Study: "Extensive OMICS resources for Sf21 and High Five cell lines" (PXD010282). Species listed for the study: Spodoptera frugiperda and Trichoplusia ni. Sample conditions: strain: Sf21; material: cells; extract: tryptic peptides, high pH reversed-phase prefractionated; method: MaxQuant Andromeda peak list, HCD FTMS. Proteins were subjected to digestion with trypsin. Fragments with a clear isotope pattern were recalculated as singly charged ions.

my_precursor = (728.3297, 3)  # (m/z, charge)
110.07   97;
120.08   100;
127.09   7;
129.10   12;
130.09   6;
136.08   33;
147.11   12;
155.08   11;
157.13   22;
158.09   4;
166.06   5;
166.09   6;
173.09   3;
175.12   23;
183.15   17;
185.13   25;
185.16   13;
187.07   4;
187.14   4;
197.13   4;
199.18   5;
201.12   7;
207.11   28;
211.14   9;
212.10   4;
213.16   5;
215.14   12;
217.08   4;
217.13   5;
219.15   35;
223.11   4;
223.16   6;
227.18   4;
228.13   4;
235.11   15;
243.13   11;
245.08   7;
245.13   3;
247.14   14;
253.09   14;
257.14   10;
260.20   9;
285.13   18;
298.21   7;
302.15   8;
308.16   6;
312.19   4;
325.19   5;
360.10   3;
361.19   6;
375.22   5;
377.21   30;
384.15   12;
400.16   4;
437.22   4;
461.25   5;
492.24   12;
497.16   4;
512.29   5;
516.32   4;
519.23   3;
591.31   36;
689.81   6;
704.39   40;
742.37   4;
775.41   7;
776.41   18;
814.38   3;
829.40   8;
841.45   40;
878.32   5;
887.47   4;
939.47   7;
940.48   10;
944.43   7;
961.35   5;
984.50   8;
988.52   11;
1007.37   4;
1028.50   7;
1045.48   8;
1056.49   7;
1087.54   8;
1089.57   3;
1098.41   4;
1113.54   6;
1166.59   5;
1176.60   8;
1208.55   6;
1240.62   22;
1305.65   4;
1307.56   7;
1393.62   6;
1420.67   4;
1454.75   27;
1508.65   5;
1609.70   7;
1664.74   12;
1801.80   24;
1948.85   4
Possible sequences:
1. AYFHDEDESTFHLVDTTR | 99%
PTMs: none; Monoisotopic mass: 2181.9603 Da; Precursor error: +3.2 ppm; Share of listed intensity explained: 53%; Bonds covered: 14 of 17; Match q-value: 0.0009; Measured neutral mass: 2181.967 Da
Labelled peaks: 110.07 imm. H | 120.08 imm. F | 136.08 imm. Y | 158.09 y1-17 | 175.12 y1 | 185.16 LV-28 internal | 207.11 a2 | 213.16 LV internal | 217.08 ES internal | 235.11 b2 | 245.08 DE internal | 253.09 HD internal | 257.14 FH-28 internal | 285.13 FH internal | 360.10 DED internal | 377.21 y3 | 400.16 FHD internal | 492.24 y4 | 497.16 HDED internal | 519.23 b4 | 591.31 y5 | 704.39 y6 | 841.45 y7 | 878.32 b7 | 988.52 y8 | 1007.37 b8 | 1089.57 y9 | 1176.60 y10 | 1305.65 y11 | 1420.67 y12 | 1664.74 y14 | 1801.80 y15 | 1948.85 y16